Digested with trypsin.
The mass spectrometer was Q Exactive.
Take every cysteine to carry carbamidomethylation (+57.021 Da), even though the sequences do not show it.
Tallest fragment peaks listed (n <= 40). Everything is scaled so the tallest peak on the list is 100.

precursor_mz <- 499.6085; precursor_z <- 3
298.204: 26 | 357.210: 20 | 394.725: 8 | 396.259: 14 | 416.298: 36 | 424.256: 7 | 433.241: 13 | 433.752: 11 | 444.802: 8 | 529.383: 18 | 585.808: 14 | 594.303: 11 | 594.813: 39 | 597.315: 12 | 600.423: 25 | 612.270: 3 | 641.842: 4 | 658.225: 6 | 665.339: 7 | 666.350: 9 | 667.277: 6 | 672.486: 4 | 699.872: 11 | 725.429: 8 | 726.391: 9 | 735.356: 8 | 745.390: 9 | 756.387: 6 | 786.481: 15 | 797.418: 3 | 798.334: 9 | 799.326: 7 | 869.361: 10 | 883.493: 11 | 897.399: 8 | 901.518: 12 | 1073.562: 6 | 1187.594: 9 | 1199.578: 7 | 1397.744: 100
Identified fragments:
y3 +LKR	416.298
y4 +I	529.383
y5 +A	600.423
y7 +GE	786.481
y8 +N[+0.9840]	901.518
y10 +DG	1073.562
y11 +N	1187.594
y11++	594.303
y13 +PI	1397.744
b4	424.256
b9	897.399
y8-H2O	883.493
y12-H2O++	641.842
a4	396.259
Likeliest peptide: VPINDGN[+0.9840]GEAILKR [almost certain]
Modified residues: deamidation on N7 | Formula: C64H109N19O22 | Theoretical neutral mass: 1495.7995 Da | Backbone bonds with an ion: 8 of 13 | Source protein: Complement C3 (C3, Q2UVX4) | Residues: 290-303 | Neutral mass: 1495.804 Da | Order not fixed by the main ion series: P2-I3, D5-G6, G8-E9, L12-R14